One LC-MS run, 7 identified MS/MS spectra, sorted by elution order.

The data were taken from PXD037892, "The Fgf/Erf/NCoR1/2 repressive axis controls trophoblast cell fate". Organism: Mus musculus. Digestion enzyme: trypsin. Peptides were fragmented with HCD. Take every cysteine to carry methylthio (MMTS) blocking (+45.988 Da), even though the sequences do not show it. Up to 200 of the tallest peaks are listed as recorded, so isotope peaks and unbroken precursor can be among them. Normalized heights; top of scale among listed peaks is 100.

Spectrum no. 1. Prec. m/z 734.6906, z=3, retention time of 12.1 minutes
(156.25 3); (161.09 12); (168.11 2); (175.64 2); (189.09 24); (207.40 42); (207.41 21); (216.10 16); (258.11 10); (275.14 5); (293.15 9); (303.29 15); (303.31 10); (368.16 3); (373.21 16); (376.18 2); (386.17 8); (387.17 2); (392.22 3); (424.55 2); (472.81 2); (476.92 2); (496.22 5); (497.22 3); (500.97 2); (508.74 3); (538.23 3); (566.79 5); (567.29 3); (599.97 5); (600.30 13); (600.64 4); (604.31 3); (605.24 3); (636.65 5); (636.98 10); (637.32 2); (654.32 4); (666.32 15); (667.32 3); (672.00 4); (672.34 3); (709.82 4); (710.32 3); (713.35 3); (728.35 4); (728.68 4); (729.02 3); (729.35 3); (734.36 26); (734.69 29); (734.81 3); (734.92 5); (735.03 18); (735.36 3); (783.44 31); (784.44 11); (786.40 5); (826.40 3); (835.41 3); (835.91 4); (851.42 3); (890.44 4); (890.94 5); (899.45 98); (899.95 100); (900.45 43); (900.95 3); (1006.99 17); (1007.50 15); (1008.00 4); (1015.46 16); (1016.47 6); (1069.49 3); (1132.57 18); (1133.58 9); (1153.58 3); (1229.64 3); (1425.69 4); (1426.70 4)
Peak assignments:
| m/z | ion |
|---|---|
| 373.21 | y3 |
| 783.44 | y7 |
| 392.22 | y7^2+ |
| 1132.57 | y10 |
| 566.79 | y10^2+ |
| 786.40 | y14^2+ |
| 899.45 | y16^2+ |
| 1006.99 | y18^2+ |
| 189.09 | b2 |
| 1069.49 | b10 |
| 709.82 | b13^2+ |
| 890.44 | y16-H2O^2+ |
| 890.94 | y16-NH3^2+ |
| 258.11 | b3-H2O |
| 386.17 | b4-H2O |
| 161.09 | a2 |
| 728.35 | precursor-H2O^3+ |
| 734.36 | precursor^3+ |
| 216.10 | SQ internal |
| 538.23 | PESSH internal |
| 666.32 | PESSHK internal |
| 387.17 | b4-H2O 13C |
| 567.29 | y10^2+ 13C |
| 667.32 | PESSHK internal 13C |
| 710.32 | b13^2+ 13C |
| 728.68 | precursor-H2O^3+ 13C |
| 729.02 | precursor-H2O^3+ 13C2 |
| 734.69 | precursor^3+ 13C |
| 735.03 | precursor^3+ 13C2 |
| 735.36 | precursor^3+ 13C3 |
| 784.44 | y7 13C |
| 899.95 | y16^2+ 13C |
| 900.45 | y16^2+ 13C2 |
| 900.95 | y16^2+ 13C3 |
| 1007.50 | y18^2+ 13C |
| 1008.00 | y18^2+ 13C2 |
| 1133.58 | y10 13C |
Possible peptides:
1) STSQPESSHKPHDPQGKPEK as its M+1 isotope [fairly confident]

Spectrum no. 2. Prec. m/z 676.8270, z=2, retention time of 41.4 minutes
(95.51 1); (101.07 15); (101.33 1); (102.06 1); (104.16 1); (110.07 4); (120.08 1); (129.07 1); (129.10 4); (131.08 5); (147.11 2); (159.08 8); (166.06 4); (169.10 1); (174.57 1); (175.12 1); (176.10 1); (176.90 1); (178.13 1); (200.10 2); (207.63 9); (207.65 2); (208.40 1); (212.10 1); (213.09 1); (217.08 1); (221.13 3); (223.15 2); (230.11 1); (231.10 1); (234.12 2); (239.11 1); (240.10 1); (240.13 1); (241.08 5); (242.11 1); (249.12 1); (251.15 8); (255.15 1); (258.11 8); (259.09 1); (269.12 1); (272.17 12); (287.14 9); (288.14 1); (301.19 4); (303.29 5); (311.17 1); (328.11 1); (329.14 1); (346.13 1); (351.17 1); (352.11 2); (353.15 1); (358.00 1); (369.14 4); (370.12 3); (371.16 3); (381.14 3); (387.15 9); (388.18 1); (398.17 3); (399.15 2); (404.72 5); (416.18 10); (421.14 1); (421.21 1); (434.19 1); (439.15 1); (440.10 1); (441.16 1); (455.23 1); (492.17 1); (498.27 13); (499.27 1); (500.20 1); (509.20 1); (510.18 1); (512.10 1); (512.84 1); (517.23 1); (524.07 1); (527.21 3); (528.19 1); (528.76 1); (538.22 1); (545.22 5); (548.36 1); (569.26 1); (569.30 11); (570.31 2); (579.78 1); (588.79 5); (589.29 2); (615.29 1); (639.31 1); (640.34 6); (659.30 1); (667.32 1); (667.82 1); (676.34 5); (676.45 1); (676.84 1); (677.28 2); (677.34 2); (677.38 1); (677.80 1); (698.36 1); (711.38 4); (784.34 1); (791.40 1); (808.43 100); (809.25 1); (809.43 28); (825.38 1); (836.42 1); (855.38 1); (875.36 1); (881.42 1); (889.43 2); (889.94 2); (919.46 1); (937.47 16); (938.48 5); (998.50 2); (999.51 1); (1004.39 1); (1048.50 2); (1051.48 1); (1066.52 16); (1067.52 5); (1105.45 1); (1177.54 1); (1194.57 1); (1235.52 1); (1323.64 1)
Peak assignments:
| m/z | ion |
|---|---|
| 175.12 | y1 |
| 272.17 | y2 |
| 498.27 | y4 |
| 569.30 | y5 |
| 640.34 | y6 |
| 711.38 | y7 |
| 808.43 | y8 |
| 404.72 | y8^2+ |
| 937.47 | y9 |
| 1066.52 | y10 |
| 1194.57 | y11 |
| 159.08 | b2 |
| 287.14 | b3 |
| 416.18 | b4 |
| 545.22 | b5 |
| 784.34 | b8 |
| 855.38 | b9 |
| 255.15 | y2-NH3 |
| 791.40 | y8-NH3 |
| 919.46 | y9-H2O |
| 1048.50 | y10-H2O |
| 1177.54 | y11-NH3 |
| 588.79 | y11-H2O^2+ |
| 269.12 | b3-H2O |
| 398.17 | b4-H2O |
| 399.15 | b4-NH3 |
| 527.21 | b5-H2O |
| 528.19 | b5-NH3 |
| 131.08 | a2 |
| 388.18 | a4 |
| 517.23 | a5 |
| 667.82 | precursor-H2O^2+ |
| 169.10 | PA internal |
| 200.10 | AQ internal |
| 230.11 | QE-CO internal |
| 231.10 | EE-CO internal |
| 240.10 | QE-H2O internal |
| 240.13 | PAA internal |
| 241.08 | EE-H2O internal |
| 258.11 | QE internal |
| 259.09 | EE internal |
| 311.17 | PAAA internal |
| 329.14 | AQE internal |
| 369.14 | QEE-H2O internal |
| 387.15 | QEE internal |
| 101.07 | immonium Q |
| 102.06 | immonium E |
| 288.14 | b3 13C |
| 499.27 | y4 13C |
| 570.31 | y5 13C |
| 589.29 | y11-H2O^2+ 13C |
| 809.43 | y8 13C |
| 938.48 | y9 13C |
| 1067.52 | y10 13C |
Possible peptides:
1) SAQEEPAAAPEPR [confident]
Peptide ends: one end was not made by the enzyme

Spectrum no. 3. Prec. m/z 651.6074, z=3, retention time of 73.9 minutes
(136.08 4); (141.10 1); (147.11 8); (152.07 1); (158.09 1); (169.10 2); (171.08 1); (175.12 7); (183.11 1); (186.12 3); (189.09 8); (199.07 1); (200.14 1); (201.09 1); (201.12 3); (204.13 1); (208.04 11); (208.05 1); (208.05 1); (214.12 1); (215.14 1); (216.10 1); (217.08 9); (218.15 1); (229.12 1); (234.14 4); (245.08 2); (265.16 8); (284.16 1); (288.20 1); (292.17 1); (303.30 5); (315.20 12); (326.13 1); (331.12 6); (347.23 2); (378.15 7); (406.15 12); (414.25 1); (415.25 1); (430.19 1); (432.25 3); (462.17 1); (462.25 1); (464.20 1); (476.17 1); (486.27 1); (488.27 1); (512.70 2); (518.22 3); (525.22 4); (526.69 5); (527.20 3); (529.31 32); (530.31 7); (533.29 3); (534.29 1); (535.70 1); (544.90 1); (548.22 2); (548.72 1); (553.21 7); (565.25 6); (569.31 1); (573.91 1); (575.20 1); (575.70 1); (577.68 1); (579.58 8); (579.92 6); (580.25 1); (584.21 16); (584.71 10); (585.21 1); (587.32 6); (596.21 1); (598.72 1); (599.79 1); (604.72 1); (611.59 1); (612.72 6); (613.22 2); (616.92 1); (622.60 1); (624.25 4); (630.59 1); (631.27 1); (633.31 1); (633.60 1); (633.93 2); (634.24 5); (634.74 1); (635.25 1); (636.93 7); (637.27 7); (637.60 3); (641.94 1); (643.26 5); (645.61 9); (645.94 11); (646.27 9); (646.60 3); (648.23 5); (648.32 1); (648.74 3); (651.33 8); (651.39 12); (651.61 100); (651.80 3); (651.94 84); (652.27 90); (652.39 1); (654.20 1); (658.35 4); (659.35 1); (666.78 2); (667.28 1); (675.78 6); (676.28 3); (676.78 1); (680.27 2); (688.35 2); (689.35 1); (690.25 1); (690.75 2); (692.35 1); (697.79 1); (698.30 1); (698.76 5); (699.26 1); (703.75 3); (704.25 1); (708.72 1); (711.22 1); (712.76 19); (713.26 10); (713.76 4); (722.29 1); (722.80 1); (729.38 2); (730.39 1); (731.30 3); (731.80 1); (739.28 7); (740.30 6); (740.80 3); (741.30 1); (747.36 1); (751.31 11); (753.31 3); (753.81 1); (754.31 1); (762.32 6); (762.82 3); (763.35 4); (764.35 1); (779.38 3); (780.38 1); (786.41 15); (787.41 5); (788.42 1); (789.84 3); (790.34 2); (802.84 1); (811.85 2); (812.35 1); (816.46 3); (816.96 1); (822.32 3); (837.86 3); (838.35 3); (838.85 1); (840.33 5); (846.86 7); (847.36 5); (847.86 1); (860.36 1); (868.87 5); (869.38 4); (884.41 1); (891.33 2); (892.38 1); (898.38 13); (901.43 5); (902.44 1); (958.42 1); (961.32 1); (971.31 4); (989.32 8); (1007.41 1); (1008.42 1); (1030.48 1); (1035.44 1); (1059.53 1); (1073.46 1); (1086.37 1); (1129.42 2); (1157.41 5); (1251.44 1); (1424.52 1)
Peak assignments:
| m/z | ion |
|---|---|
| 175.12 | y1 |
| 288.20 | y2 |
| 432.25 | y4 |
| 529.31 | y5 |
| 265.16 | y5^2+ |
| 658.35 | y6 |
| 729.38 | y7 |
| 786.41 | y8 |
| 901.43 | y9 |
| 1030.48 | y10 |
| 599.79 | y12^2+ |
| 762.32 | y15^2+ |
| 811.85 | y16^2+ |
| 868.87 | y17^2+ |
| 579.58 | y17^3+ |
| 622.60 | y18^3+ |
| 217.08 | b2 |
| 331.12 | b3 |
| 430.19 | b4 |
| 654.20 | b6 |
| 1424.52 | b14 |
| 158.09 | y1-NH3 |
| 414.25 | y4-H2O |
| 884.41 | y9-NH3 |
| 753.31 | y15-H2O^2+ |
| 802.84 | y16-H2O^2+ |
| 860.36 | y17-NH3^2+ |
| 199.07 | b2-H2O |
| 189.09 | a2 |
| 645.61 | precursor-H2O^3+ |
| 651.61 | precursor^3+ |
| 530.31 | y5 13C |
| 579.92 | y17^3+ 13C |
| 580.25 | y17^3+ 13C2 |
| 645.94 | precursor-H2O^3+ 13C |
| 646.27 | precursor-H2O^3+ 13C2 |
| 646.60 | precursor-H2O^3+ 13C3 |
| 651.94 | precursor^3+ 13C |
| 659.35 | y6 13C |
| 730.39 | y7 13C |
| 753.81 | y15-H2O^2+ 13C |
| 754.31 | y15-H2O^2+ 13C2 |
| 762.82 | y15^2+ 13C |
| 787.41 | y8 13C |
| 788.42 | y8 13C2 |
| 869.38 | y17^2+ 13C |
| 902.44 | y9 13C |
Possible peptides:
1) SENVEGTPAEDGAEPGSLR plus a calcium ion in place of two protons (+37.947 Da), site not determined [fairly confident]

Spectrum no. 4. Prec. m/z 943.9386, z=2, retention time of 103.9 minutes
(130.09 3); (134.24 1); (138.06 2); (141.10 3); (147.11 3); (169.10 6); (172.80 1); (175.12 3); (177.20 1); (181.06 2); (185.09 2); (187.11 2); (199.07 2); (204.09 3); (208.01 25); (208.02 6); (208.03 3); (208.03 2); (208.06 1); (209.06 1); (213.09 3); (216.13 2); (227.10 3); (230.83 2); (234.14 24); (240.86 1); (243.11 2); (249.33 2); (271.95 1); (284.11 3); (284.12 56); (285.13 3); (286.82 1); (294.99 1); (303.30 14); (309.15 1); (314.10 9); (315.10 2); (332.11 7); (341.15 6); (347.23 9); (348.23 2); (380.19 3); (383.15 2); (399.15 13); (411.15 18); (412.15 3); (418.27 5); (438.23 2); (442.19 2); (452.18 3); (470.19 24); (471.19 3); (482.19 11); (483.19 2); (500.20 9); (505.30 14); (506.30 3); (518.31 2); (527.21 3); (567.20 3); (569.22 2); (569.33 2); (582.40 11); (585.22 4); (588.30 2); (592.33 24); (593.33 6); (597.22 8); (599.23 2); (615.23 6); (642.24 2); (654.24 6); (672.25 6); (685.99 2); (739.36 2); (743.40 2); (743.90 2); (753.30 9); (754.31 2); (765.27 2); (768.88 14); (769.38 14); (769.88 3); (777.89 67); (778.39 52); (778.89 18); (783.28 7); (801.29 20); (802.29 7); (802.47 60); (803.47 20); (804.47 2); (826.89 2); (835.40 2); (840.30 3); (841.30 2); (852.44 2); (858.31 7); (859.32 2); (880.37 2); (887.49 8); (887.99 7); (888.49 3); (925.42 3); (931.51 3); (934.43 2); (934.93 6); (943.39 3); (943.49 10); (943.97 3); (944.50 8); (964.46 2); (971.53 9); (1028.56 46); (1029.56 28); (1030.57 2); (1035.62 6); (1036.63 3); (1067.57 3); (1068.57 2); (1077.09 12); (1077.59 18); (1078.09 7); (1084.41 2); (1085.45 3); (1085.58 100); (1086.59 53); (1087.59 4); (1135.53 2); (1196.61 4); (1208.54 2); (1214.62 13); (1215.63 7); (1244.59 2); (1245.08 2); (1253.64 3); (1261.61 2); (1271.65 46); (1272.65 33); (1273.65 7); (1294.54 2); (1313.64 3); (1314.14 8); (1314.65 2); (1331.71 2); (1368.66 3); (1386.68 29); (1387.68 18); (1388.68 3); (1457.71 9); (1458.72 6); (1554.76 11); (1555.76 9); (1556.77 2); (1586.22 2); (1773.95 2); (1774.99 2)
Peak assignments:
| m/z | ion |
|---|---|
| 147.11 | y1 |
| 234.14 | y2 |
| 347.23 | y3 |
| 418.27 | y4 |
| 505.30 | y5 |
| 592.33 | y6 |
| 802.47 | y8 |
| 931.51 | y9 |
| 1028.56 | y10 |
| 1085.58 | y11 |
| 1214.62 | y12 |
| 1271.65 | y13 |
| 1386.68 | y14 |
| 1457.71 | y15 |
| 1554.76 | y16 |
| 777.89 | y16^2+ |
| 835.40 | y17^2+ |
| 332.11 | b3 |
| 500.20 | b5 |
| 615.23 | b6 |
| 672.25 | b7 |
| 801.29 | b8 |
| 858.31 | b9 |
| 1084.41 | b11 |
| 1294.54 | b13 |
| 130.09 | y1-NH3 |
| 216.13 | y2-H2O |
| 1067.57 | y11-H2O |
| 1196.61 | y12-H2O |
| 1253.64 | y13-H2O |
| 1368.66 | y14-H2O |
| 768.88 | y16-H2O^2+ |
| 826.89 | y17-NH3^2+ |
| 199.07 | b2-H2O |
| 314.10 | b3-H2O |
| 411.15 | b4-H2O |
| 482.19 | b5-H2O |
| 597.22 | b6-H2O |
| 654.24 | b7-H2O |
| 783.28 | b8-H2O |
| 840.30 | b9-H2O |
| 934.43 | precursor-H2O^2+ |
| 934.93 | precursor-NH3^2+ |
| 141.10 | PA-CO internal |
| 169.10 | PA internal |
| 185.09 | DP-CO internal |
| 213.09 | DP internal |
| 227.10 | PE internal |
| 284.12 | DPA internal |
| 341.15 | PADG internal |
| 399.15 | DPAD internal |
| 470.19 | PADGE internal |
| 527.21 | PADGEG internal |
| 569.33 | PLSSAL internal |
| 285.13 | DPA internal 13C |
| 315.10 | b3-H2O 13C |
| 348.23 | y3 13C |
| 412.15 | b4-H2O 13C |
| 471.19 | PADGE internal 13C |
| 483.19 | b5-H2O 13C |
| 506.30 | y5 13C |
| 593.33 | y6 13C |
| 769.38 | y16-H2O^2+ 13C |
| 769.88 | y16-H2O^2+ 13C2 |
| 778.39 | y16^2+ 13C |
| 778.89 | y16^2+ 13C2 |
| 802.29 | b8 13C |
| 803.47 | y8 13C |
| 804.47 | y8 13C2 |
| 841.30 | b9-H2O 13C |
| 859.32 | b9 13C |
| 1029.56 | y10 13C |
| 1030.57 | y10 13C2 |
| 1068.57 | y11-H2O 13C |
| 1086.59 | y11 13C |
| 1087.59 | y11 13C2 |
| 1215.63 | y12 13C |
| 1272.65 | y13 13C |
| 1273.65 | y13 13C2 |
| 1387.68 | y14 13C |
| 1388.68 | y14 13C2 |
| 1458.72 | y15 13C |
| 1555.76 | y16 13C |
| 1556.77 | y16 13C2 |
Possible peptides:
1) ESDPADGEGPEPLSSALSK as its M+1 isotope [confident]

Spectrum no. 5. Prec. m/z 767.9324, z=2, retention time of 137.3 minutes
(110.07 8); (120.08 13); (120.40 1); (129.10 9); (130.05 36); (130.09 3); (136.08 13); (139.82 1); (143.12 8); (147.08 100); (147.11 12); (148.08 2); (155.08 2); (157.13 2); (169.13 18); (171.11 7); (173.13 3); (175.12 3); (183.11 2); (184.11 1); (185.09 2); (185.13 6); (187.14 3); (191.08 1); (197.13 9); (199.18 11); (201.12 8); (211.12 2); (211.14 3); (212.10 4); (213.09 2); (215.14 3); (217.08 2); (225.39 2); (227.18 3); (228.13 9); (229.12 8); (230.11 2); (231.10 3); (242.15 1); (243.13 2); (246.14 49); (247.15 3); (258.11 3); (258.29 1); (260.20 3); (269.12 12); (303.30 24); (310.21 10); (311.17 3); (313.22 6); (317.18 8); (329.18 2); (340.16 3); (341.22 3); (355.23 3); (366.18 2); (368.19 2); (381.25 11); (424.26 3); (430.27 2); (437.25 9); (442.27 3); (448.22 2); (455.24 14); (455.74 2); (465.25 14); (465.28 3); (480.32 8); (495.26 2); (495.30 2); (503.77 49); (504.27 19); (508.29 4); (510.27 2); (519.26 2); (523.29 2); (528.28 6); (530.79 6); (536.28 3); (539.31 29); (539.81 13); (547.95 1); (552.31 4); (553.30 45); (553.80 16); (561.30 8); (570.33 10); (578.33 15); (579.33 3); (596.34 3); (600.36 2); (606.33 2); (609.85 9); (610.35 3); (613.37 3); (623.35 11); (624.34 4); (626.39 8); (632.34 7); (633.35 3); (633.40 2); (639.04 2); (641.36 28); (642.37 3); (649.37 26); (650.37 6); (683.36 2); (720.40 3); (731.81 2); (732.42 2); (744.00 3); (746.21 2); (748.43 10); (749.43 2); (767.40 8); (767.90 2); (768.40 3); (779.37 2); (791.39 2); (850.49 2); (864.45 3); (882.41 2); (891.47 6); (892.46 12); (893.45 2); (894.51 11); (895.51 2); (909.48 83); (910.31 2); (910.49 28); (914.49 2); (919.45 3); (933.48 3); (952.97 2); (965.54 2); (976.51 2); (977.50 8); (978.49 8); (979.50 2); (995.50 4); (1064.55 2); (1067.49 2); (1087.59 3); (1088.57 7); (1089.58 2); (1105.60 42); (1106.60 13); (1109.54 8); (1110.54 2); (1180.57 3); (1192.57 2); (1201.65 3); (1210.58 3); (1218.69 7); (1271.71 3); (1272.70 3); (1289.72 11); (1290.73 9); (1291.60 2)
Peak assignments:
| m/z | ion |
|---|---|
| 147.08 | y1 |
| 246.14 | y2 |
| 317.18 | y3 |
| 430.27 | y4 |
| 626.39 | y6 |
| 894.51 | y9 |
| 965.54 | y10 |
| 171.11 | b2 |
| 228.13 | b3 |
| 341.22 | b4 |
| 442.27 | b5 |
| 570.33 | b6 |
| 641.36 | b7 |
| 909.48 | b10 |
| 1105.60 | b12 |
| 1218.69 | b13 |
| 1289.72 | b14 |
| 130.05 | y1-NH3 |
| 229.12 | y2-NH3 |
| 424.26 | b5-H2O |
| 552.31 | b6-H2O |
| 553.30 | b6-NH3 |
| 623.35 | b7-H2O |
| 624.34 | b7-NH3 |
| 720.40 | b8-H2O |
| 891.47 | b10-H2O |
| 892.46 | b10-NH3 |
| 1087.59 | b12-H2O |
| 1088.57 | b12-NH3 |
| 1201.65 | b13-NH3 |
| 1271.71 | b14-H2O |
| 1272.70 | b14-NH3 |
| 143.12 | a2 |
| 313.22 | a4 |
| 613.37 | a7 |
| 155.08 | PG internal |
| 157.13 | LA-CO internal |
| 169.13 | PV-CO internal |
| 184.11 | NP-CO internal |
| 185.13 | LA internal |
| 187.14 | LT-CO internal |
| 197.13 | PV internal |
| 212.10 | NP internal |
| 215.14 | LT internal |
| 230.11 | TQ internal |
| 269.12 | PGN internal |
| 310.21 | PVL internal |
| 311.17 | NPV internal |
| 329.18 | GGLT internal |
| 340.16 | APGN internal |
| 366.18 | PGNP internal |
| 368.19 | GNPV internal |
| 381.25 | PVLA internal |
| 465.25 | PGNPV internal |
| 480.32 | PVLAV internal |
| 578.33 | PGNPVL internal |
| 148.08 | y1 13C |
| 247.15 | y2 13C |
| 579.33 | PGNPVL internal 13C |
| 642.37 | b7 13C |
| 893.45 | b10-NH3 13C |
| 895.51 | y9 13C |
| 910.49 | b10 13C |
| 1089.58 | b12-NH3 13C |
| 1106.60 | b12 13C |
| 1290.73 | b14 13C |
Possible peptides:
1) LGGLTQAPGNPVLAVQ [confident]
Peptide ends: one end was not made by the enzyme

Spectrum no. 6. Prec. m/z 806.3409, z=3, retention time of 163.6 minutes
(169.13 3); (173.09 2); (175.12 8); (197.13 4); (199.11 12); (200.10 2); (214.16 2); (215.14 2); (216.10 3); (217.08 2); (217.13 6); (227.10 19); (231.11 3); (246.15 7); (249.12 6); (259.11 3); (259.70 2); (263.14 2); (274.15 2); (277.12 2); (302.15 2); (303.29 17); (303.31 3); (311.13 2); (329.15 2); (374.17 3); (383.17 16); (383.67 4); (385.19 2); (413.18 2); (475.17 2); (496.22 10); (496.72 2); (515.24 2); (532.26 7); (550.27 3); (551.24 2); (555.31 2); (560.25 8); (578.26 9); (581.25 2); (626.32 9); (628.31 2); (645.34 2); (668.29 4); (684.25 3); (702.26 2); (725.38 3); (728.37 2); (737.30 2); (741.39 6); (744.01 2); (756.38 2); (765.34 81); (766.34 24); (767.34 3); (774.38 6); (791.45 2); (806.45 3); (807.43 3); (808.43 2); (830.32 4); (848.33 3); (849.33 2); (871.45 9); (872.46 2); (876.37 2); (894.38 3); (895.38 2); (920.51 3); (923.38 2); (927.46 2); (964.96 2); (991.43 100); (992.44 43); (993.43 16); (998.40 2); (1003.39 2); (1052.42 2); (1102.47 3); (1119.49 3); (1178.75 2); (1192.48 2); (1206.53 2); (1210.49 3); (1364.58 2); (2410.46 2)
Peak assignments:
| m/z | ion |
|---|---|
| 175.12 | y1 |
| 581.25 | y5 |
| 668.29 | y6 |
| 765.34 | y7 |
| 383.17 | y7^2+ |
| 894.38 | y8 |
| 991.43 | y9 |
| 496.22 | y9^2+ |
| 1119.49 | y10 |
| 560.25 | y10^2+ |
| 1206.53 | y11 |
| 277.12 | b2 |
| 578.26 | b5 |
| 774.38 | b7 |
| 923.38 | b8 |
| 1052.42 | b9 |
| 1210.49 | b11 |
| 374.17 | y7-H2O^2+ |
| 876.37 | y8-H2O |
| 1102.47 | y10-NH3 |
| 551.24 | y10-H2O^2+ |
| 259.11 | b2-H2O |
| 413.18 | b4-H2O |
| 756.38 | b7-H2O |
| 1192.48 | b11-H2O |
| 249.12 | a2 |
| 550.27 | a5 |
| 895.38 | a8 |
| 169.13 | PV-CO internal |
| 197.13 | PV internal |
| 199.11 | PE-CO internal |
| 216.10 | SQ internal |
| 227.10 | PE internal |
| 302.15 | FGP internal |
| 475.17 | PVCE internal |
| 383.67 | y7^2+ 13C |
| 496.72 | y9^2+ 13C |
| 766.34 | y7 13C |
| 767.34 | y7 13C2 |
| 992.44 | y9 13C |
| 993.43 | y9 13C2 |
Possible peptides:
1) EFGPFPVCEGTSQPEPSCSAVR as its M+1 isotope [confident]

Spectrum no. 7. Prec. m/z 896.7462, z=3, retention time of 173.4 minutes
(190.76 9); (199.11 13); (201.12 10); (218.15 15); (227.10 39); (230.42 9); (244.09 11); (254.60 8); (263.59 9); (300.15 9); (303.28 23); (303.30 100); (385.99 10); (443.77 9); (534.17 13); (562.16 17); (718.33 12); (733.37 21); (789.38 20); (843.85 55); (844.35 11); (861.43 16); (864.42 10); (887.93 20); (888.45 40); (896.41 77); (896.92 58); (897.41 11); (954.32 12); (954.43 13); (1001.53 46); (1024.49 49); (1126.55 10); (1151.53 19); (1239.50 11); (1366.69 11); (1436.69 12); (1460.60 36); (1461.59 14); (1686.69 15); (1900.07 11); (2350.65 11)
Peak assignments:
| m/z | ion |
|---|---|
| 218.15 | y2 |
| 733.37 | y7 |
| 861.43 | y8 |
| 1024.49 | y9 |
| 1460.60 | y13 |
| 1686.69 | y15 |
| 843.85 | y15^2+ |
| 789.38 | b8 |
| 888.45 | b9 |
| 1001.53 | b10 |
| 201.12 | y2-NH3 |
| 896.41 | precursor^3+ |
| 199.11 | PE-CO internal |
| 227.10 | PE internal |
| 562.16 | PECGE internal |
Possible peptides:
1) SPDVGLYGVIPECGETYQSDLAEAK as its M+1 isotope [fairly confident]